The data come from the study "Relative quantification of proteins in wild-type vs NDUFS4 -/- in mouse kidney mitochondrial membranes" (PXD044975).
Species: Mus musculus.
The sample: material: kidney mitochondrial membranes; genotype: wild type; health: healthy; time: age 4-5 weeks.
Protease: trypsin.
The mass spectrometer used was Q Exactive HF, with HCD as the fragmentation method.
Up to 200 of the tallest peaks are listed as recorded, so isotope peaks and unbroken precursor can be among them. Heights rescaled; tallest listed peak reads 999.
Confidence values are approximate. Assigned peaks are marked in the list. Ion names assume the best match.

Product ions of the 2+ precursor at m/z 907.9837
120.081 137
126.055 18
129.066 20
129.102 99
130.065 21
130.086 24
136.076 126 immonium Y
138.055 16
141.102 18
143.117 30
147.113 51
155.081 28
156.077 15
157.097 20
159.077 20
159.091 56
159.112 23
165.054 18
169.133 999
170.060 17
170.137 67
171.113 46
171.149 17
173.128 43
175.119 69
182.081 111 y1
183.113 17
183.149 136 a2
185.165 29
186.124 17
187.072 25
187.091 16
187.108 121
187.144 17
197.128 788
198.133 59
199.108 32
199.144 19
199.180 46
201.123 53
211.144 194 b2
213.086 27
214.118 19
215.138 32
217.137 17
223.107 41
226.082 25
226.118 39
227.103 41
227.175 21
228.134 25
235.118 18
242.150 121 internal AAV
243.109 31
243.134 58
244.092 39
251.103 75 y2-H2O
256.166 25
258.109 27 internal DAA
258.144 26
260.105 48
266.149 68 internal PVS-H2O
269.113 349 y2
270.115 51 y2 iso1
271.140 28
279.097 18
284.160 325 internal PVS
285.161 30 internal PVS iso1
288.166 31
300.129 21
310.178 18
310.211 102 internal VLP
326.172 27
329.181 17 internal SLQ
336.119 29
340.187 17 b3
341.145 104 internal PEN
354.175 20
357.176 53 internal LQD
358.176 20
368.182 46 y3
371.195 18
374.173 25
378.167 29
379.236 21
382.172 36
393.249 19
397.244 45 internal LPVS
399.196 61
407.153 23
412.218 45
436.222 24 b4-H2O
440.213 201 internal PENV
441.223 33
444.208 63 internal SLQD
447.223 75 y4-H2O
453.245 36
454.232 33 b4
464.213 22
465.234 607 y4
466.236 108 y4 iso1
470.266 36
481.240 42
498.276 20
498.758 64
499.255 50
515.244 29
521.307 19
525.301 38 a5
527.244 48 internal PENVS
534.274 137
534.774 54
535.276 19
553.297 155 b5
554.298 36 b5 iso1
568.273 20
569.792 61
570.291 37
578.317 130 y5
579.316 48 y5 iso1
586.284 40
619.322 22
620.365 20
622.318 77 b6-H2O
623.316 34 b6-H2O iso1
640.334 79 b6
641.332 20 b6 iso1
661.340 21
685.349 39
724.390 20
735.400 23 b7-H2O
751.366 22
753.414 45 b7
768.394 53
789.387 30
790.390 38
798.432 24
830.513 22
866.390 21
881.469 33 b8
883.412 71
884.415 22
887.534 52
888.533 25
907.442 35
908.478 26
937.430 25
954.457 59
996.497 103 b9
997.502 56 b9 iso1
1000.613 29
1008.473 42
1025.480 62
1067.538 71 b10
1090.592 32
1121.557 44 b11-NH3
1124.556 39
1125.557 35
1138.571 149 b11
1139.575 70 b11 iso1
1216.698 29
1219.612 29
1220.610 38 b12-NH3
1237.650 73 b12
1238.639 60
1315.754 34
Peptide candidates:
1. IPENVSLQDAAVLPVSY [99%]
PTMs: none | Formula: C82H131N19O27 | Error: +3.7 ppm | From protein: Quinone oxidoreductase-like protein 2 (Cryzl2, Q3UNZ8) | Protein positions: 132-148 | Taxon: Mus musculus | Neutral mass: 1813.953 Da | Specificity: one end was not made by the enzyme | Stretches of unproven order: I1-P2